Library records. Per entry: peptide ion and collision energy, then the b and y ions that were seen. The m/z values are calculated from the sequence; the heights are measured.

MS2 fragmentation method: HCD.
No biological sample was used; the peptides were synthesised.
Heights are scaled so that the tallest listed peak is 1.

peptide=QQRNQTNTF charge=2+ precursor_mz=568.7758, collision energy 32
166.086 -> I=0.56 y1
267.134 -> I=0.78 y2
328.167 -> I=0.10 b5++
378.691 -> I=0.13 b6++
413.226 -> I=0.12 b3
435.712 -> I=0.16 b7++
486.236 -> I=0.20 b8++
527.268 -> I=0.28 b4
655.327 -> I=0.44 b5
756.375 -> I=0.61 b6
870.418 -> I=1.00 b7
880.427 -> I=0.32 y7
971.465 -> I=0.13 b8
1008.486 -> I=0.09 y8

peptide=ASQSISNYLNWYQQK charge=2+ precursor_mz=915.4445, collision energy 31
147.113 -> I=0.16 y1
159.076 -> I=0.09 b2
275.171 -> I=0.22 y2
287.135 -> I=0.16 b3
374.167 -> I=0.53 b4
403.230 -> I=0.30 y3
566.293 -> I=0.85 y4
752.373 -> I=0.66 y5
851.389 -> I=0.06 b8
866.416 -> I=0.74 y6
979.500 -> I=0.53 y7
1142.563 -> I=0.36 y8
1256.606 -> I=0.31 y9
1343.638 -> I=1.00 y10
1456.722 -> I=0.14 y11
1543.754 -> I=0.18 y12

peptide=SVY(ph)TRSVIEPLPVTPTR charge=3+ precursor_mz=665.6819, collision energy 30
187.108 -> I=0.06 b2
335.698 -> I=0.41 y6++
373.219 -> I=0.05 y3
387.663 -> I=0.01 b6++
430.137 -> I=0.02 b3
437.197 -> I=0.05 b7++
440.766 -> I=0.05 y8++
474.267 -> I=0.13 y4
493.739 -> I=0.05 b8++
558.260 -> I=0.14 b9++
573.336 -> I=0.06 y5
606.787 -> I=0.22 b10++
663.329 -> I=0.05 b11++
670.388 -> I=1.00 y6
687.286 -> I=0.01 b5
774.318 -> I=0.02 b6
783.472 -> I=0.06 y7
873.387 -> I=0.09 b7
880.525 -> I=0.24 y8
904.969 -> I=0.13 y15++
986.471 -> I=0.10 b8
1009.568 -> I=0.03 y9
1115.513 -> I=0.31 b9
1325.650 -> I=0.12 b11

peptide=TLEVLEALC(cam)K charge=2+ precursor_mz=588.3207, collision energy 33
147.113 -> I=0.07 y1
215.139 -> I=1.00 b2
307.143 -> I=0.57 y2
344.182 -> I=0.51 b3
367.199 -> I=0.03 y6++
420.228 -> I=0.27 y3
443.250 -> I=0.08 b4
491.265 -> I=0.41 y4
556.334 -> I=0.01 b5
620.307 -> I=0.40 y5
733.391 -> I=0.62 y6
832.460 -> I=0.47 y7
961.502 -> I=0.79 y8
1074.586 -> I=0.03 y9

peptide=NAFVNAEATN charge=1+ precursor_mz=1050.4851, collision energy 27
133.061 -> I=0.03 y1
186.087 -> I=0.28 b2
234.108 -> I=0.09 y2
333.156 -> I=1.00 b3
432.224 -> I=0.48 b4
434.188 -> I=0.07 y4
505.225 -> I=0.08 y5
546.267 -> I=0.17 b5
617.304 -> I=0.55 b6
619.268 -> I=0.11 y6
718.337 -> I=0.13 y7
746.347 -> I=0.24 b7
817.384 -> I=0.17 b8
865.405 -> I=0.03 y8
918.432 -> I=0.11 b9

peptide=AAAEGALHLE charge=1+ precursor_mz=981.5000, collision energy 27
261.145 -> I=0.03 y2
343.161 -> I=0.02 b4
398.203 -> I=1.00 y3
400.183 -> I=0.06 b5
471.220 -> I=0.24 b6
511.287 -> I=0.22 y4
582.325 -> I=0.06 y5
584.304 -> I=0.23 b7
639.346 -> I=0.19 y6
721.363 -> I=0.96 b8
768.389 -> I=0.08 y7
834.447 -> I=0.68 b9
839.426 -> I=0.11 y8
910.463 -> I=0.02 y9

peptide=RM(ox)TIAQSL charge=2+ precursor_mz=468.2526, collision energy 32
132.102 -> I=0.53 y1
219.134 -> I=0.78 y2
259.641 -> I=0.13 b4++
295.160 -> I=0.14 b5++
304.144 -> I=0.03 b2
347.193 -> I=0.02 y3
359.189 -> I=0.01 b6++
402.705 -> I=0.04 b7++
405.191 -> I=0.15 b3
518.276 -> I=0.60 b4
589.313 -> I=1.00 b5
717.371 -> I=0.72 b6
804.403 -> I=0.18 b7

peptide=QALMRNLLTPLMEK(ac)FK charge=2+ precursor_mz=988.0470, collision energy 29
147.113 -> I=0.17 y1
200.103 -> I=0.04 b2
294.181 -> I=0.68 y2
313.187 -> I=0.15 b3
464.287 -> I=0.60 y3
593.329 -> I=0.40 y4
600.329 -> I=0.06 b5
626.366 -> I=0.05 b11++
714.372 -> I=0.05 b6
724.370 -> I=0.28 y5
841.460 -> I=0.05 b14++
934.507 -> I=0.88 y7
940.540 -> I=0.44 b8
1035.554 -> I=0.29 y8
1041.587 -> I=1.00 b9
1251.724 -> I=0.30 b11
1382.765 -> I=0.26 b12
1511.807 -> I=0.36 b13
1681.913 -> I=0.18 b14

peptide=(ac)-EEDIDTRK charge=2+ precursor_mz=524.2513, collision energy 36
147.113 -> I=0.17 y1
260.148 -> I=0.02 y4++
301.103 -> I=0.10 b2
303.214 -> I=0.03 y2
316.690 -> I=0.11 y5++
404.262 -> I=1.00 y3
416.130 -> I=0.09 b3
438.725 -> I=0.07 y7++
519.289 -> I=0.63 y4
632.373 -> I=0.29 y5
747.400 -> I=0.15 y6
876.442 -> I=0.13 y7

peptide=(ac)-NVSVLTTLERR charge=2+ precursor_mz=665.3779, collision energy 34
175.119 -> I=0.86 y1
256.129 -> I=0.81 b2
331.220 -> I=0.87 y2
337.701 -> I=0.04 y5++
343.161 -> I=0.59 b3
388.225 -> I=0.14 y6++
442.230 -> I=0.34 b4
444.767 -> I=0.18 y7++
460.263 -> I=0.03 y3
494.301 -> I=0.17 y8++
537.817 -> I=0.32 y9++
555.314 -> I=0.26 b5
573.347 -> I=0.08 y4
587.351 -> I=0.29 y10++
656.361 -> I=1.00 b6
674.394 -> I=0.15 y5
757.409 -> I=0.04 b7
775.442 -> I=0.37 y6
888.526 -> I=0.39 y7
987.595 -> I=0.14 y8
1074.627 -> I=0.18 y9
1155.637 -> I=0.26 b10